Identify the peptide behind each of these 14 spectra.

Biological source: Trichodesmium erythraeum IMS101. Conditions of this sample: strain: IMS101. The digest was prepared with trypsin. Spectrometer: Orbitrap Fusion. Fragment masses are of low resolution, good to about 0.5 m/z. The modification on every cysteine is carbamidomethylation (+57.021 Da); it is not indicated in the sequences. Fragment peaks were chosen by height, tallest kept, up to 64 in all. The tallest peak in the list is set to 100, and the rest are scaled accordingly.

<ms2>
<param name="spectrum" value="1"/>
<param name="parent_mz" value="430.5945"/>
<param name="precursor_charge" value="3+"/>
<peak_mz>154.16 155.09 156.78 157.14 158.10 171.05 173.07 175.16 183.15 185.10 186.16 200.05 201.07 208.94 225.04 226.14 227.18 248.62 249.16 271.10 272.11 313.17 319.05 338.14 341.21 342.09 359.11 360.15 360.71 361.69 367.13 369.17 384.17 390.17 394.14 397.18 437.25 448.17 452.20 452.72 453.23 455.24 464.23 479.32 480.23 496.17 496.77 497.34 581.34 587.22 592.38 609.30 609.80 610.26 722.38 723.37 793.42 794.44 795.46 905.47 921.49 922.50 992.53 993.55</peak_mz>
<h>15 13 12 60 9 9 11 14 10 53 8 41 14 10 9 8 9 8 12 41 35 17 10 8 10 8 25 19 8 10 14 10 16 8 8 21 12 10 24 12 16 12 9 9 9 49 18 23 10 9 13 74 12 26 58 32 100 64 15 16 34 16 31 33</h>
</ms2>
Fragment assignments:
- 175.16: y1 +R
- 272.11: y2 +P
- 359.11: y3 +S
- 496.17: y4 +H
- 248.62: y4^2
- 609.30: y5 +L
- 722.38: y6 +L
- 361.69: y6^2
- 793.42: y7 +A
- 397.18: y7^2
- 921.49: y8 +Q
- 992.53: y9 +A
- 496.77: y9^2
- 185.10: b2 +IA
- 369.17: b4 +IA
- 157.14: a2
- 723.37: y6 M+1
- 922.50: y8 M+1
Candidate: IAIAQALLHSPR 99%

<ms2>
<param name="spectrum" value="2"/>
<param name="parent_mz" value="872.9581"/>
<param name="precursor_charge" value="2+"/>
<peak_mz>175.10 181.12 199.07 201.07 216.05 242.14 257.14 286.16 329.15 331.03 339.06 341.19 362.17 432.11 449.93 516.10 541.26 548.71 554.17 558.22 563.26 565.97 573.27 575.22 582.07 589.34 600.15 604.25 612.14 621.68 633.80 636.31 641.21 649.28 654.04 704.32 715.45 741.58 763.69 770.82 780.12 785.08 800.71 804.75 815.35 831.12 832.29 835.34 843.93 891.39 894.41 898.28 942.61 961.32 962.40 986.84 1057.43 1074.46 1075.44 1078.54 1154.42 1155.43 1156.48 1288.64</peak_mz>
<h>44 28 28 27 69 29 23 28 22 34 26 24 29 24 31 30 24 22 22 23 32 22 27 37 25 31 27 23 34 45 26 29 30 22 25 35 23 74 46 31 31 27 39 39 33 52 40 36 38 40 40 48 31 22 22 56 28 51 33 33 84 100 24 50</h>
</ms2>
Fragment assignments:
- 362.17: y4
- 589.34: y6 +NL
- 704.32: y7 +D
- 961.32: y9 +EQ
- 1074.46: y10 +L
- 1288.64: y12 +TL
- 216.05: b2 +SQ
- 329.15: b3 +L
- 558.22: b5 +QT
- 201.07: y2-NH3
- 257.14: y3-H2O
- 1057.43: y10-NH3
- 199.07: b2-NH3
- 541.26: b5-NH3
- 1075.44: y10 M+1
Candidate: SQLQTLLEQDNLSGAK 99%

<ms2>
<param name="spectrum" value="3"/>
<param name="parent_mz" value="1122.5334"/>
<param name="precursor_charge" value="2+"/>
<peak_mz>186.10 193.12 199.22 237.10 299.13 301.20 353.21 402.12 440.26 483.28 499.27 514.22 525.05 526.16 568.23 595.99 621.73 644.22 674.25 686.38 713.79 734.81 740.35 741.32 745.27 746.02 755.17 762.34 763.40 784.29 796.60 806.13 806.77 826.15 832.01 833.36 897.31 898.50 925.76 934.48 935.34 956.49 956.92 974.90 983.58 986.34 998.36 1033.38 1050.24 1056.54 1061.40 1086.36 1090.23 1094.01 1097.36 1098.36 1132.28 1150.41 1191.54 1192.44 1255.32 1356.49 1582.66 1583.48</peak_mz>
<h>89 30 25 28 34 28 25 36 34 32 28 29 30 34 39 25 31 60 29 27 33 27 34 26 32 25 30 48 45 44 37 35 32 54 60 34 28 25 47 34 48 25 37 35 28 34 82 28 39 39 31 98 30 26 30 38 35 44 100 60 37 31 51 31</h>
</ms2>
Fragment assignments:
- 755.17: y5
- 897.31: y7 +AA
- 998.36: y8 +T
- 1097.36: y9 +V
- 1255.32: y11 +SA
- 1094.01: y19^2
- 186.10: b2 +GQ
- 299.13: b3 +I
- 499.27: b5 +IS
- 826.15: y6 or b8
Candidate: GQIISVNNYSAVTAACLM[Oxidation]CR 90%

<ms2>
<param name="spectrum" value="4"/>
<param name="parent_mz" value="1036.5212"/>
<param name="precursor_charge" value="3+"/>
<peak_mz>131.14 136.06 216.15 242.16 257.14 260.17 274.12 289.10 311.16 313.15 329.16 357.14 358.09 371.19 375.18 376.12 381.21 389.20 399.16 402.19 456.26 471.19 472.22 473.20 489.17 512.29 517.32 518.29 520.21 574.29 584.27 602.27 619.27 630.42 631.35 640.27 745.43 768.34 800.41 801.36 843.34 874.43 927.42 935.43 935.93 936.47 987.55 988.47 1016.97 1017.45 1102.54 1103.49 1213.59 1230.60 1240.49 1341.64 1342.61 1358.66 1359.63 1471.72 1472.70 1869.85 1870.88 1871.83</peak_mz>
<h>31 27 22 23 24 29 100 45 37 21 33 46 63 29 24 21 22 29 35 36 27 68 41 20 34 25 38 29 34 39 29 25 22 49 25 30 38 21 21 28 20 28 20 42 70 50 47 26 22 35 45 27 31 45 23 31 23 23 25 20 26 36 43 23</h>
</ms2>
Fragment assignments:
- 260.17: y2 +LK
- 389.20: y3 +E
- 517.32: y4 +K
- 630.42: y5 +L
- 745.43: y6 +D
- 874.43: y7 +E
- 987.55: y8 +L
- 1102.54: y9 +D
- 1230.60: y10 +Q
- 1358.66: y11 +Q
- 1471.72: y12 +L
- 801.36: y13^2 +E
- 1869.85: y16 +PAT
- 935.93: y16^2
- 1017.45: y17^2 +Y
- 274.12: b2 +LC
- 402.19: b3 +Q
- 489.17: b4 +S
- 602.27: b5 +I
- 242.16: y2-H2O
- 371.19: y3-H2O
- 1213.59: y10-NH3
- 1341.64: y11-NH3
- 471.19: b4-H2O
- 584.27: b5-H2O
- 574.29: a5
- 1472.70: b26-NH3^2 or b26-H2O^2
- 136.06: immonium Y
- 631.35: y5 M+1
- 988.47: y8 M+1
- 1103.49: y9 M+1
- 1342.61: y11-NH3 M+1
- 1870.88: y16 M+1
Candidate: LCQSIVDTGTYPATELQQDLEDLKELK 99%

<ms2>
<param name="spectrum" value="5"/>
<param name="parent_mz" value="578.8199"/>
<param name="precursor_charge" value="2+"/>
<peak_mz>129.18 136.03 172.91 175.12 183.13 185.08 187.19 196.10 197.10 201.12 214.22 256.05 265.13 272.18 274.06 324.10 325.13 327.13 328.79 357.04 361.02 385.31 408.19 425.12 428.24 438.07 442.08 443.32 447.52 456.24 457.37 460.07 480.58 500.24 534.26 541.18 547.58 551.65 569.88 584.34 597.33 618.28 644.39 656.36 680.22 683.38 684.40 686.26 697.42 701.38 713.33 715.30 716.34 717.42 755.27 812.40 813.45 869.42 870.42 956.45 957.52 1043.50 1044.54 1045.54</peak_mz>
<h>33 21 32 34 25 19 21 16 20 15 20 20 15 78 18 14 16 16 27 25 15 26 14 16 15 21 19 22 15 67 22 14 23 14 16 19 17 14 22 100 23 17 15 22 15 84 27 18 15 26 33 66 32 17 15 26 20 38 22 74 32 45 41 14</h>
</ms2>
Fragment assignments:
- 175.12: y1 +R
- 272.18: y2 +P
- 385.31: y3 +I
- 456.24: y4 +A
- 584.34: y5 +Q
- 683.38: y6 +V
- 812.40: y7 +E
- 869.42: y8 +G
- 956.45: y9 +S
- 1043.50: y10 +S
- 201.12: b2 +LS
- 701.38: b7
- 183.13: b2-H2O
- 327.13: b4-H2O
- 755.27: b8-NH3
- 569.88: precursor-H2O^2
- 457.37: y4 M+1
- 684.40: y6 M+1
- 870.42: y8 M+1
- 957.52: y9 M+1
Candidate: LSSGEVQAIPR 99%

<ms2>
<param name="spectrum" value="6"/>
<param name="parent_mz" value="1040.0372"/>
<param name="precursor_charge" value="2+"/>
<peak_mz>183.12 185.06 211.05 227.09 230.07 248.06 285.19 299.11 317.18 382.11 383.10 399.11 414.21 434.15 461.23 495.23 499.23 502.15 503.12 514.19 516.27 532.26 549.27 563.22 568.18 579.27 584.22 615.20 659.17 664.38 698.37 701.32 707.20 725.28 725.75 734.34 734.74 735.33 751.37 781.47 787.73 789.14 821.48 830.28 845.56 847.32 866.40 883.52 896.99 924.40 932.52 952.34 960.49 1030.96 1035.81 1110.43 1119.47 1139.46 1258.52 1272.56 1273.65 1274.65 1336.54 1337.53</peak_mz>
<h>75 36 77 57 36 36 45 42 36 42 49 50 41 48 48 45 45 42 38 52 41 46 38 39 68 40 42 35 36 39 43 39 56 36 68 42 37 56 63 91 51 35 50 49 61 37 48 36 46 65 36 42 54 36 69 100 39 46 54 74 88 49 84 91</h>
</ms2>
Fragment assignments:
- 248.06: y2 +TK
- 434.15: y3 +W
- 563.22: y4 +E
- 664.38: y5 +T
- 751.37: y6 +S
- 866.40: y7 +D
- 1336.54: y11
- 883.52: y15^2
- 185.06: a2
- 1030.96: precursor-H2O^2
Candidate: LVTNTTLPLM[Oxidation]LDSTEWTK 90%

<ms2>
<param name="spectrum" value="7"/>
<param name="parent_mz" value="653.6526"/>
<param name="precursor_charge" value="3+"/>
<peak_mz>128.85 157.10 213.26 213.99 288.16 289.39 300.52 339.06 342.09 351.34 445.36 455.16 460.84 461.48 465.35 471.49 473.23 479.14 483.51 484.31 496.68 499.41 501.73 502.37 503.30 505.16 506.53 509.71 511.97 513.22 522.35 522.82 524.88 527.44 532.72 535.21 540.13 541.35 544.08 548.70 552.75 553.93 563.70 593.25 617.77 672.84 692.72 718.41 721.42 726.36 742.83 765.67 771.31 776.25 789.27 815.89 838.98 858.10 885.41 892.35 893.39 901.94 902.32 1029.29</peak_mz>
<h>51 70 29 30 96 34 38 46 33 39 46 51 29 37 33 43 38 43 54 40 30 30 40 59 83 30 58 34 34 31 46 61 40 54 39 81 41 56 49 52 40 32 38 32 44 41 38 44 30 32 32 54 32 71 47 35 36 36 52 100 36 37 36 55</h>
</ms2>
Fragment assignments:
- 288.16: y2 +IR
- 892.35: y8
- 742.83: y13^2
- 771.31: y14^2 +G
- 901.94: y17^2 +SSS
- 157.10: b2 +GV
- 721.42: b15^2
- 893.39: y8 M+1
Candidate: GVSSSGKDLVHGTSEDDIR 99%

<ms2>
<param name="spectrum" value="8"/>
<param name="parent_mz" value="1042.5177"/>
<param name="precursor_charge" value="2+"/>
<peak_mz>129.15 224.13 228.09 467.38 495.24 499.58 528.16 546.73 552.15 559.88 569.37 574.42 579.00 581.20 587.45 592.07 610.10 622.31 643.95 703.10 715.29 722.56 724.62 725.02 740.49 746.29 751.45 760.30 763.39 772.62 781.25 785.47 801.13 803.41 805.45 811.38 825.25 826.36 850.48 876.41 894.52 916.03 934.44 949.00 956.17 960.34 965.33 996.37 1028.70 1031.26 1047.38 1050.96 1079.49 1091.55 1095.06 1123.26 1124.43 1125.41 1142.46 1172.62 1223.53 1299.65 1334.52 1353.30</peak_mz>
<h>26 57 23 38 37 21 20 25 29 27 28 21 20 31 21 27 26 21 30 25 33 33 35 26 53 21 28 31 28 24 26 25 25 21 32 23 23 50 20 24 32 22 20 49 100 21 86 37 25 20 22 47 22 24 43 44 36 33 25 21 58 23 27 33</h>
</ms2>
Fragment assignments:
- 495.24: y4
- 610.10: y5 +D
- 825.25: y7 +TN
- 1223.53: y11
- 960.34: b8
- 129.15: y1-H2O
- 1334.52: y12-NH3
- 715.29: b6-H2O
- 1142.46: b10-H2O
Candidate: FKEQSLQVEAVTNDSFNK 90%

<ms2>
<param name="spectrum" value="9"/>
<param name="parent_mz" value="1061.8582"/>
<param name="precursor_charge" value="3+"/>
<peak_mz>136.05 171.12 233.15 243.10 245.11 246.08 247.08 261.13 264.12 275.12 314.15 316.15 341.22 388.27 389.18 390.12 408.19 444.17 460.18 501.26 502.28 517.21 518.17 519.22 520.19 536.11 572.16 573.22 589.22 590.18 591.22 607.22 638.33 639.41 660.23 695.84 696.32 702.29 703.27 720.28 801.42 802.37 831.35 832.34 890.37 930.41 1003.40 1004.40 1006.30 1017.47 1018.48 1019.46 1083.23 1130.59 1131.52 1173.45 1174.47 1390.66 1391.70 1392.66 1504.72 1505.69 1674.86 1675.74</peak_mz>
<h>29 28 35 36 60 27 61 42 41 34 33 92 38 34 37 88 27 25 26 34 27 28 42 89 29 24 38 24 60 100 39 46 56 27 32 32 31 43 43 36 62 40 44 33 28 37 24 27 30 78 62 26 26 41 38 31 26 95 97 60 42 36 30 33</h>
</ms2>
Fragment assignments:
- 388.27: y4
- 501.26: y5 +L
- 638.33: y6 +H
- 801.42: y7 +Y
- 930.41: y8 +E
- 1017.47: y9 +S
- 1130.59: y10 +L
- 1390.66: y12 +PY
- 695.84: y12^2
- 1504.72: y13 +N
- 1674.86: y15 +GI
- 536.11: b4
- 607.22: b5 +A
- 720.28: b6 +I
- 390.12: b3-NH3
- 518.17: b4-H2O
- 589.22: b5-H2O
- 702.29: b6-H2O
- 264.12: a2
- 831.35: b7-H2O or b15-H2O^2
- 136.05: immonium Y
- 639.41: y6 M+1
- 802.37: y7 M+1
- 1018.48: y9 M+1
- 1391.70: y12 M+1
- 1505.69: y13 M+1
- 1675.74: y15 M+1
Candidate: QYDEAIESFNQAIGINPYLSEYHLGLAK 99%

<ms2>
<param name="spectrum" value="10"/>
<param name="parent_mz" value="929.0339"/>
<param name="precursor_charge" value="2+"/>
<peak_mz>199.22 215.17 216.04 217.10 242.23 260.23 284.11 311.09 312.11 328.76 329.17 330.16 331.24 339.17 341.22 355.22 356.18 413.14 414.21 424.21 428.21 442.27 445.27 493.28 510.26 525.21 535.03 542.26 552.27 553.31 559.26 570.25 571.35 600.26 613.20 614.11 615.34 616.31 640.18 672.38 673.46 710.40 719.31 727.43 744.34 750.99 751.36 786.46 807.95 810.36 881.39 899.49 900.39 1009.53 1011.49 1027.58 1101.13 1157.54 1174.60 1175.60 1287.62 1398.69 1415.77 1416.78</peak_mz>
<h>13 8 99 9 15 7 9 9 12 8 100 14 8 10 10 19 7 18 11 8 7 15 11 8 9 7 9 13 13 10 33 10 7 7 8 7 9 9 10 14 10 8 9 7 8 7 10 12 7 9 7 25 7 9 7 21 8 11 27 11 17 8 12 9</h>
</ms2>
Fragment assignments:
- 260.23: y2 +IK
- 331.24: y3 +A
- 445.27: y4 +N
- 559.26: y5 +N
- 672.38: y6 +L
- 899.49: y8 +NI
- 1027.58: y9 +Q
- 1174.60: y10 +F
- 1287.62: y11 +L
- 1415.77: y12 +Q
- 216.04: b2 +SQ
- 329.17: b3 +L
- 442.27: b4 +I
- 570.25: b5 +Q
- 242.23: y2-H2O
- 428.21: y4-NH3
- 1009.53: y9-H2O
- 311.09: b3-H2O
- 312.11: b3-NH3
- 424.21: b4-H2O
- 552.27: b5-H2O
- 542.26: a5 or y5-NH3
- 1157.54: y10-NH3 or a10
- 900.39: y8 M+1
- 1175.60: y10 M+1
- 1416.78: y12 M+1
Candidate: SQLIQLFQNILNNAIK 99%

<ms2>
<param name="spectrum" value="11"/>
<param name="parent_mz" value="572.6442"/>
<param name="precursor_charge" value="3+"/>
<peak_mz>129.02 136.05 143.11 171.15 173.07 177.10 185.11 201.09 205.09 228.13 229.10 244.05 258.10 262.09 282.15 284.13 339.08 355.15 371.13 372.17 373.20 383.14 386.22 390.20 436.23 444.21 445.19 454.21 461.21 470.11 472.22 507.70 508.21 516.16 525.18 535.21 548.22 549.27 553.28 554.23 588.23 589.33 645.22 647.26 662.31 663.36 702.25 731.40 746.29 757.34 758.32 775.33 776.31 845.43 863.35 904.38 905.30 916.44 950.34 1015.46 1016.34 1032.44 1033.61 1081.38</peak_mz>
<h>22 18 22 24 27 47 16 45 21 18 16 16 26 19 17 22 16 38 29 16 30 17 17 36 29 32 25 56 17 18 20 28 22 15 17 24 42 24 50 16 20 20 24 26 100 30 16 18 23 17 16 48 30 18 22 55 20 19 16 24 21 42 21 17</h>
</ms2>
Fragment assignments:
- 390.20: y3 +NEK
- 461.21: y4 +A
- 548.22: y5 +S
- 662.31: y6 +N
- 775.33: y7 +I
- 904.38: y8 +E
- 1032.44: y9 +Q
- 171.15: b2 +VA
- 371.13: b4 +TV
- 472.22: b5 +T
- 129.02: y1-H2O
- 258.10: y2-H2O
- 645.22: y6-NH3
- 757.34: y7-H2O
- 1015.46: y9-NH3
- 454.21: b5-H2O
- 553.28: b6-H2O
- 143.11: a2
- 244.05: a3
- 554.23: b6-H2O M+1
- 663.36: y6 M+1
- 776.31: y7 M+1
- 905.30: y8 M+1
- 1033.61: y9 M+1
Candidate: VATVTVIQEINSANEK 99%

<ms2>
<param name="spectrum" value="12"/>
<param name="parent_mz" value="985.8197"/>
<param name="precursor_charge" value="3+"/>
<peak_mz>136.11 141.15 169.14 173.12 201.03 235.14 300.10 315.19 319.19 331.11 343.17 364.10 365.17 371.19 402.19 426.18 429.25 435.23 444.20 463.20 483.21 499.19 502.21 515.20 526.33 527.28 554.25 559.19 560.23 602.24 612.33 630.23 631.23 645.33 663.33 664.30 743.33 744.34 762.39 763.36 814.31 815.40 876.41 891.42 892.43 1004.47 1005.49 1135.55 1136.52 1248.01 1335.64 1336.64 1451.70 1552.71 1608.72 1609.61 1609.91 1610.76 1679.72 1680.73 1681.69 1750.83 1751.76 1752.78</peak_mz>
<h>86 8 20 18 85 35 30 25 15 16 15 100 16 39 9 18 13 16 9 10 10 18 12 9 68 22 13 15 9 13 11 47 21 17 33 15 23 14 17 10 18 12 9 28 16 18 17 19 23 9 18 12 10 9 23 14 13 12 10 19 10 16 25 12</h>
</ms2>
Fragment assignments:
- 315.19: y3 +PAK
- 429.25: y4 +N
- 526.33: y5 +P
- 663.33: y6 +H
- 762.39: y7 +V
- 891.42: y8 +E
- 1004.47: y9 +I
- 1135.55: y10 +M
- 1335.64: y12 +SL
- 1608.72: y15 +GTD
- 1679.72: y16 +A
- 1750.83: y17 +A
- 876.41: y17^2
- 201.03: b2 +AE
- 364.10: b3 +Y
- 463.20: b4 +V
- 645.33: y6-H2O
- 173.12: a2
- 435.23: a4
- 136.11: immonium Y
- 365.17: b3 M+1
- 527.28: y5 M+1
- 664.30: y6 M+1
- 763.36: y7 M+1
- 892.43: y8 M+1
- 1336.64: y12 M+1
- 1609.61: y15 M+1
Candidate: AEYVPAMAMGAIAAGTDSLMIEVHPNPAK 99%

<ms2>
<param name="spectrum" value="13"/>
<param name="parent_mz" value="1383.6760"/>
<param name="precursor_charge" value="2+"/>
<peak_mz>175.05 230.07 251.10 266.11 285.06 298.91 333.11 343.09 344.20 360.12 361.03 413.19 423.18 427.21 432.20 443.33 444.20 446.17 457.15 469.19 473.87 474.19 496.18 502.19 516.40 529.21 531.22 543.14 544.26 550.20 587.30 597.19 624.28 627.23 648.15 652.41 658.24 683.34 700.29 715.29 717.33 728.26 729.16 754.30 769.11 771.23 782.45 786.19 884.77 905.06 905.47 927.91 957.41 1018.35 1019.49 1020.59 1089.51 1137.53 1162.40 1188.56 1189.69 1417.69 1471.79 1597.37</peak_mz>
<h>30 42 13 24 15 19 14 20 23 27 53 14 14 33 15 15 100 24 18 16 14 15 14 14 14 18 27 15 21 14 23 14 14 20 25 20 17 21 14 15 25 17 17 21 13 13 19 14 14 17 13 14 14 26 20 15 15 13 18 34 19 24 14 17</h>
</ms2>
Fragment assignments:
- 175.05: y1 +R
- 444.20: y4 +PGD
- 531.22: y5 +S
- 905.47: y8 +NFL
- 1018.35: y9 +I
- 1188.56: y11 +GI
- 230.07: b2 +ND
- 361.03: b3 +M
- 474.19: b4 +L
- 587.30: b5 +I
- 700.29: b6 +L
- 771.23: b7 +A
- 427.21: y4-NH3
- 627.23: y6-NH3
- 343.09: b3-H2O
- 457.15: b4-NH3
- 683.34: b6-NH3
- 754.30: b7-NH3
- 333.11: a3
- 446.17: a4
- 1019.49: y9 M+1
- 1189.69: y11 M+1
Candidate: NDMLILASSGTGAM[Oxidation]EAGIINFLSPGDR 90%

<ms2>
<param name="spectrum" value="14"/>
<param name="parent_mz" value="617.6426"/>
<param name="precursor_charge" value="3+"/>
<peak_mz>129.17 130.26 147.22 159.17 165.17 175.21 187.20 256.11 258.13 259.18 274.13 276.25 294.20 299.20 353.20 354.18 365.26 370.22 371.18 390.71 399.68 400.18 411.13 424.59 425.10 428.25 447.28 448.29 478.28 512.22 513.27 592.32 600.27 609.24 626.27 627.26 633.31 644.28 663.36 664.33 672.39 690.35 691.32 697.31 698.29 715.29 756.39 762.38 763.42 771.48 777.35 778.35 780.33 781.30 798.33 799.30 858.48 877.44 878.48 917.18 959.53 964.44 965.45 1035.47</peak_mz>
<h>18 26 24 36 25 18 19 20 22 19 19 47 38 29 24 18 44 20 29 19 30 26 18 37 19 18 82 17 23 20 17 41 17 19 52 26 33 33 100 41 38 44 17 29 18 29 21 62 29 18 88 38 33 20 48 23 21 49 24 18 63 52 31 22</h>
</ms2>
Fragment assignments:
- 147.22: y1 +K
- 294.20: y2 +F
- 365.26: y3 +A
- 478.28: y4 +L
- 592.32: y5 +N
- 663.36: y6 +A
- 762.38: y7 +V
- 877.44: y8 +D
- 964.44: y9 +S
- 1035.47: y10 +A
- 258.13: b2 +QE
- 371.18: b3 +L
- 428.25: b4 +G
- 644.28: b6 +TD
- 715.29: b7 +A
- 276.25: y2-H2O
- 353.20: b3-H2O
- 411.13: b4-NH3
- 512.22: b5-NH3
- 626.27: b6-H2O
- 697.31: b7-H2O
- 798.33: b8-H2O
- 400.18: a4
- 664.33: y6 M+1
- 763.42: y7 M+1
- 878.48: y8 M+1
- 965.45: y9 M+1
Candidate: QELGTDATASDVANLAFK 99%